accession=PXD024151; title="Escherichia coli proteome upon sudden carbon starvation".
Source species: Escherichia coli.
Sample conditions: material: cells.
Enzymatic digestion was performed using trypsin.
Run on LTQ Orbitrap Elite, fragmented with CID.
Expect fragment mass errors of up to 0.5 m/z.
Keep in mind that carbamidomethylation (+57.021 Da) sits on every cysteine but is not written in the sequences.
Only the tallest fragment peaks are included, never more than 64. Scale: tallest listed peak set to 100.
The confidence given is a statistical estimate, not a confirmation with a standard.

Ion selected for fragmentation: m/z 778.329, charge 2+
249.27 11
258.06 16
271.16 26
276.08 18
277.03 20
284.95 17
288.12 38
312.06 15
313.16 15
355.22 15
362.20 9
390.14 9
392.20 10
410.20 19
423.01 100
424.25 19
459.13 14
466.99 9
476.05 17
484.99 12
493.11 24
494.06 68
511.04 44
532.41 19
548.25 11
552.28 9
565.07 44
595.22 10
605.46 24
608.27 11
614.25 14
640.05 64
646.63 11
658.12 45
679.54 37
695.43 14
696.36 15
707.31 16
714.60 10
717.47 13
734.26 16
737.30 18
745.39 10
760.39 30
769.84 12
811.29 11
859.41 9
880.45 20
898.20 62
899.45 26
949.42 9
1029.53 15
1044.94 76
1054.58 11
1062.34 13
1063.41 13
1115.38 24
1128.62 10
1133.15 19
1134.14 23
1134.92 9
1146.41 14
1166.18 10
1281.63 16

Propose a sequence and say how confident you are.
[Gln->pyro-Glu]-QSPNTM[Oxidation]SDMAAFEK
ID confidence: 99%
Next best: none found

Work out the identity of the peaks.
y2 = 276.08; y3 = 423.01; y4 = 494.06; y5 = 565.07; y6 = 696.36; y7 = 811.29; y8 = 898.20; y9 = 1044.94; y10 = 1146.41; y12++ = 679.54; b4 = 410.20; b5 = 511.04; b6 = 658.12; b10 = 1062.34; b11 = 1133.15; y2-H2O = 258.06; y4-H2O = 476.05; b5-H2O = 493.11; b6-H2O = 640.05

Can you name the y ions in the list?
y2, y3, y4, y5, y6, y7, y8, y9, y10 and y12.

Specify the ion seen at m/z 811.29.
m/z 811.29, ion y7, the last 7 residues (DMAAFEK), charge 1+.